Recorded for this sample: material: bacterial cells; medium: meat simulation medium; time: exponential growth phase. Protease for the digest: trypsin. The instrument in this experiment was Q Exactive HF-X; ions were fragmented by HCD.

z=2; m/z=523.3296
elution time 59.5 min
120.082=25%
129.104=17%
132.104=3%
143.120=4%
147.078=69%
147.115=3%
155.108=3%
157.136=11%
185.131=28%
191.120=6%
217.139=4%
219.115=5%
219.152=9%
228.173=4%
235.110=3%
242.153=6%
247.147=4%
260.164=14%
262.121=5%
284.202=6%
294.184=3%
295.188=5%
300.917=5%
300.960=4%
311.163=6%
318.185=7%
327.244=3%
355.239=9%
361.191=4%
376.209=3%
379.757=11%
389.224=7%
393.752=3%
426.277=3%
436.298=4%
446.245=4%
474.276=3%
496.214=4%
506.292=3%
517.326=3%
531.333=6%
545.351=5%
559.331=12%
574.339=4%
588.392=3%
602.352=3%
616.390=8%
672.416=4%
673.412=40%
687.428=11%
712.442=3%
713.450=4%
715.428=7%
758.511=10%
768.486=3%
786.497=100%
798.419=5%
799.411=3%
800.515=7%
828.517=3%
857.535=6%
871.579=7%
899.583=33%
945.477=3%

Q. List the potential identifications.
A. VKGFLAGILAG - confident, 99%

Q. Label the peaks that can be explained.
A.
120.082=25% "immonium F"
129.104=17% "?"
132.104=3% "?"
143.120=4% "?"
147.078=69% "y2"
147.115=3% "?"
155.108=3% "?"
157.136=11% "int. LA-CO"
185.131=28% "int. LA"
191.120=6% "?"
217.139=4% "?"
219.115=5% "?"
219.152=9% "?"
228.173=4% "b2"
235.110=3% "?"
242.153=6% "y3-H2O"
247.147=4% "?"
260.164=14% "y3"
262.121=5% "?"
284.202=6% "int. GIL"
294.184=3% "?"
295.188=5% "?"
300.917=5% "?"
300.960=4% "?"
311.163=6% "?"
318.185=7% "int. GFL"
327.244=3% "?"
355.239=9% "y4-H2O"
361.191=4% "?"
376.209=3% "?"
379.757=11% "?"
389.224=7% "int. GFLA"
393.752=3% "b8²⁺"
426.277=3% "?"
436.298=4% "?"
446.245=4% "?"
474.276=3% "?"
496.214=4% "?"
506.292=3% "?"
517.326=3% "?"
531.333=6% "?"
545.351=5% "b5"
559.331=12% "?"
574.339=4% "?"
588.392=3% "a6"
602.352=3% "?"
616.390=8% "b6"
672.416=4% "?"
673.412=40% "b7"
687.428=11% "?"
712.442=3% "?"
713.450=4% "?"
715.428=7% "?"
758.511=10% "?"
768.486=3% "b8-H2O"
786.497=100% "b8"
798.419=5% "?"
799.411=3% "?"
800.515=7% "?"
828.517=3% "?"
857.535=6% "?"
871.579=7% "?"
899.583=33% "b9"
945.477=3% "?"